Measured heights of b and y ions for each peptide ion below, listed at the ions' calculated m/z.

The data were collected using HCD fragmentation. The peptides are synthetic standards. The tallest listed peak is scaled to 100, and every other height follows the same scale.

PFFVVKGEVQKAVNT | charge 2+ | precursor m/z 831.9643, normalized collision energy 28
BEGIN PEAKS
715.414,100 b13++
665.880,80 b12++
392.197,77 b3
491.265,77 b4
245.128,60 b2
590.334,52 b5
772.435,50 b14++
945.500,44 y9
1073.595,38 y10
1172.663,26 y11
630.361,24 b11++
1131.620,24 b10
904.493,19 b8
234.108,17 y2
1003.561,17 b9
718.429,15 b6
1259.715,13 b11
709.904,11 y13++
660.367,10 y6
759.436,10 y7
783.438,10 y14++
1271.732,10 y12
532.309,9 y5
1429.820,9 b13
1330.752,8 b12
120.066,4 y1
END PEAKS

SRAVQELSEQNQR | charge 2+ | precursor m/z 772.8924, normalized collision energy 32
BEGIN PEAKS
545.279,100 y4
874.438,100 y7
1000.506,100 b9
175.119,50 y1
671.347,50 b6
761.354,50 y6
784.431,50 b7
1131.539,50 y9
1301.644,50 y11
END PEAKS

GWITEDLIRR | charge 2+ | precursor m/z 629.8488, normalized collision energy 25
BEGIN PEAKS
557.388,100 y4
244.108,79 b2
175.119,70 y1
1084.579,57 b9
702.309,39 b6
357.192,31 b3
508.298,28 y8++
902.505,21 y7
458.240,16 b4
672.415,16 y5
336.711,13 y5++
451.756,13 y7++
1015.589,11 y8
801.458,8 y6
331.220,6 y2
END PEAKS

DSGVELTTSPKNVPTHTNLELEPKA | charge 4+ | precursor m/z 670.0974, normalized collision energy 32
BEGIN PEAKS
315.203,100 y3
773.745,67 y21+++
203.066,36 b2
730.730,34 y20+++
260.088,23 b3
218.150,21 y2
894.486,21 y16++
825.774,20 y23+++
557.329,16 y5
693.036,15 y19+++
359.156,13 b4
675.357,13 y12++
988.526,13 y18++
576.306,11 y10++
1014.547,11 y9
1039.050,11 y19++
806.767,10 y22+++
444.245,8 y4
913.499,8 y8
1095.592,8 y20++
659.353,7 y18+++
664.673,7 b19+++
724.891,7 y13++
596.660,5 y16+++
625.671,5 y17+++
END PEAKS

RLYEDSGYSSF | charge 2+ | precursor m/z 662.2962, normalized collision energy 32
BEGIN PEAKS
821.379,100 b7
166.086,92 y1
253.118,69 y2
984.442,65 b8
677.325,42 b5
1071.474,36 b9
764.357,18 b6
562.298,12 b4
1158.506,11 b10
340.150,7 y3
433.256,6 b3
270.192,3 b2
536.241,3 b9++
END PEAKS